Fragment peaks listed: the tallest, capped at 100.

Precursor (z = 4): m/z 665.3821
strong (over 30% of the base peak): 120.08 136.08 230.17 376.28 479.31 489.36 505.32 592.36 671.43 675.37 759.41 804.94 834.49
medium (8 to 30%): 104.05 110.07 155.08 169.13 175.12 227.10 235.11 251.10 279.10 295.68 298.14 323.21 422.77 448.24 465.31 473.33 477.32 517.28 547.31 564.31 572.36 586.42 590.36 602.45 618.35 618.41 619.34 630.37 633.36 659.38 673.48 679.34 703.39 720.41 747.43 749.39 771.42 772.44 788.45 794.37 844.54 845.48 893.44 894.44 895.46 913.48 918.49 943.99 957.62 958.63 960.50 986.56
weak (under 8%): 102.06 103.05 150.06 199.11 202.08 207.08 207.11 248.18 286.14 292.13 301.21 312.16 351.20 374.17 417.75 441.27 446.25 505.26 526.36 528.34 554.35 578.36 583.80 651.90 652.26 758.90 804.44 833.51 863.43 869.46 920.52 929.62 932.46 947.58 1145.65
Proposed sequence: [TMT6plex]-K[TMT6plex]EAGIPEFYDYDVALIK[TMT6plex]
Assignment confidence: 99%
Modifications: a TMT 6/10/11-plex tag on the N-terminus, a TMT 6/10/11-plex tag on K1 and a TMT 6/10/11-plex tag on K17
Molecular formula: C117[13C]12H199N22[15N]3O34
Precursor error: +2.6 ppm
Intensity explained: 39%
Cleavages seen: 10 of 16
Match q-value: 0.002
From protein: Complement factor B (CFB, P00751)
Position in protein: 565-581
Species: Homo sapiens
Observed mass: 2657.499 Da
Stretches of unproven order: K1-G4, P6-E7, F8-Y9, Y11-D12
Fragment assignments: {"F immonium": 120.08, "y1": 376.28, "Y immonium": 136.08, "b7++": 592.36, "y2": 489.36, "intact tag": 230.17, "b10++": 804.94, "b5++": 479.31, "y3": 602.45, "b12++": 943.99, "y4": 673.48, "b5": 957.62, "b4++": 422.77, "b9++": 747.43, "b4": 844.54, "internal PEFYD": 652.26, "E immonium": 102.06, "a5": 929.62, "internal PEF": 374.17, "internal DVA": 286.14}
Looks chimeric with: [TMT6plex]-ATVAVYLESLQDTK[TMT6plex] [z=3] - y2 477.32, b4 572.36, b5 671.43, y4 720.41, b6 834.49, y6 920.52, b7 947.58

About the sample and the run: Sample species: Homo sapiens. Conditions of this sample: run type: fraction series; material: synovial tissue; mixed groups: rheumatoid arthritis pools and osteoarthritis pools; extract: high pH reversed-phase peptide fraction. The enzyme used for digestion was trypsin. How were the spectra acquired? On Q Exactive, using HCD.